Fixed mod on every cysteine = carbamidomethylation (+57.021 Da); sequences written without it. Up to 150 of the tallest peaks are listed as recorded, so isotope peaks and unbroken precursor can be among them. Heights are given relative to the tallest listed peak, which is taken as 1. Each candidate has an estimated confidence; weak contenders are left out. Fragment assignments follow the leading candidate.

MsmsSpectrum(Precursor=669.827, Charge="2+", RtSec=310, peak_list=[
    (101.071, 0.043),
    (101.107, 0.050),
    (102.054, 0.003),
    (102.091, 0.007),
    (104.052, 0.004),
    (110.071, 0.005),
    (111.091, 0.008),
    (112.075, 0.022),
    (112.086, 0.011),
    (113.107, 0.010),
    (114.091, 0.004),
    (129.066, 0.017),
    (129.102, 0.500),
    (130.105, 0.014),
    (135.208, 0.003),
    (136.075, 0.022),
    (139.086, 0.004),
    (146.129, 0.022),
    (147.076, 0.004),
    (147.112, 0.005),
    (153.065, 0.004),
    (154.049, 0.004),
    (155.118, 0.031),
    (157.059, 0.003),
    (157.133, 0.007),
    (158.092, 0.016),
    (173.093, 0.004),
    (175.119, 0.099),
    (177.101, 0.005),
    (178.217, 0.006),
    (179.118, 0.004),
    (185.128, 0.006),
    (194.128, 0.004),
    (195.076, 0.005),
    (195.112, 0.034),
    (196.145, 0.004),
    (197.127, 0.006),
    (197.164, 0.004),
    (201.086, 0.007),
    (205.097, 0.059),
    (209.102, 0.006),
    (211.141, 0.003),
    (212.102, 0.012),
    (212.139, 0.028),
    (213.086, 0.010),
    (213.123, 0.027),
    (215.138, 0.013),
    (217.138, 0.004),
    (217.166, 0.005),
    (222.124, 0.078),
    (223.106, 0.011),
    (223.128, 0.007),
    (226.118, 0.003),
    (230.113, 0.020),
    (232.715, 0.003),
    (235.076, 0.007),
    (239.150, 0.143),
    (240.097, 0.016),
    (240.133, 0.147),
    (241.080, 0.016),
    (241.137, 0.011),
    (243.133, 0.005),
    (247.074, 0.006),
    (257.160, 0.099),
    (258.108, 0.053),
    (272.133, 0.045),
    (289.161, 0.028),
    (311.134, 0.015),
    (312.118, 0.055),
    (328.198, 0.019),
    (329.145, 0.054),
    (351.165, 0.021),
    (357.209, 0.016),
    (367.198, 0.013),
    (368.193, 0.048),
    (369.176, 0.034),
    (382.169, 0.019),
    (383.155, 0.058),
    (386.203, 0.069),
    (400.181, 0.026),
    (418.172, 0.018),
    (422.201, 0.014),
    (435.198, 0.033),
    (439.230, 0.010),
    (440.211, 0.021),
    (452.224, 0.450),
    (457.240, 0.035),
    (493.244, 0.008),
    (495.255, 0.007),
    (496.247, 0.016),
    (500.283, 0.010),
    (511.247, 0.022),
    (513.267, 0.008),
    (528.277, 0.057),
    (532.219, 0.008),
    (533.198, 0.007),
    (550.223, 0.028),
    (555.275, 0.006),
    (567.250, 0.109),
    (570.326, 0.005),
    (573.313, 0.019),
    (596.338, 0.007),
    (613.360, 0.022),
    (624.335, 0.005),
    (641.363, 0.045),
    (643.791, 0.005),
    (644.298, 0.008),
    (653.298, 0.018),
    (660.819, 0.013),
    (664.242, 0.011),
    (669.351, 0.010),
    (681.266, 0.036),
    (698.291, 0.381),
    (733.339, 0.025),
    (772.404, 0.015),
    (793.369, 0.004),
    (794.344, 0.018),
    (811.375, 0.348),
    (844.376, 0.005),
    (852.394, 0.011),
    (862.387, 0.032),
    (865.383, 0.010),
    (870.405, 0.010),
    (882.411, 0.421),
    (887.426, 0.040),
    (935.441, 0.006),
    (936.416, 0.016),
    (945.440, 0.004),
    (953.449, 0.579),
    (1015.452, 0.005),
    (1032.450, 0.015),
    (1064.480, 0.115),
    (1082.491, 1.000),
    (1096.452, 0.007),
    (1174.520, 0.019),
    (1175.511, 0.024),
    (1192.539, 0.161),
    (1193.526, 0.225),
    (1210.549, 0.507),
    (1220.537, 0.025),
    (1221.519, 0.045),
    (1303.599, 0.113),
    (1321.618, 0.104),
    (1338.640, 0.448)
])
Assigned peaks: 175.119: y1 +R | 289.161: y2 +N | 452.224: y3 +Y | 567.250: y4 +D | 698.291: y5 +M | 811.375: y6 +I | 882.411: y7 +A | 953.449: y8 +A | 1082.491: y9 +E | 1210.549: y10 +Q | 257.160: b2 +KQ | 386.203: b3 +E | 457.240: b4 +A | 528.277: b5 +A | 641.363: b6 +I | 772.404: b7 +M | 887.426: b8 +D | 158.092: y1-NH3 | 272.133: y2-NH3 | 435.198: y3-NH3 | 550.223: y4-NH3 | 681.266: y5-NH3 | 793.369: y6-H2O | 794.344: y6-NH3 | 865.383: y7-NH3 | 935.441: y8-H2O | 936.416: y8-NH3 | 1064.480: y9-H2O | 1192.539: y10-H2O | 1193.526: y10-NH3 | 239.150: b2-H2O | 240.133: b2-NH3 | 368.193: b3-H2O | 369.176: b3-NH3 | 439.230: b4-H2O | 440.211: b4-NH3 | 511.247: b5-NH3 | 624.335: b6-NH3 | 870.405: b8-NH3 | 101.107: a1 | 500.283: a5 | 660.819: parent-H2O^2+ | 1338.640: parent | 157.133: int AI-CO | 173.093: int EA-CO | 185.128: int AI | 201.086: int EA | 230.113: int QE-CO | 240.097: int QE-H2O | 247.074: int MD | 258.108: int QE | 311.134: int QEA-H2O | 329.145: int QEA | 400.181: int QEAA | 101.071: immonium Q | 102.054: immonium E | 104.052: immonium M | 112.086: immonium R-NH3 | 136.075: immonium Y | 241.137: b2-NH3 isotope
Peptide: KQEAAIMDYNR
Est. probability: 99%
Chemical formula: C56H91N17O19S
Theoretical neutral mass: 1337.6398 Da
Matched intensity: 77%
Backbone bonds with an ion: 10 of 10
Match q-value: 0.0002
Order not shown by the fragments: none

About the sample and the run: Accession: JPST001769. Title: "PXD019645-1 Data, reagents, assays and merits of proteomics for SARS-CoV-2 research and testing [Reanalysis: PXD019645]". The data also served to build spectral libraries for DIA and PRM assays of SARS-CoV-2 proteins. Enzymatic digestion was performed using trypsin. Which instrument? Orbitrap Fusion Lumos.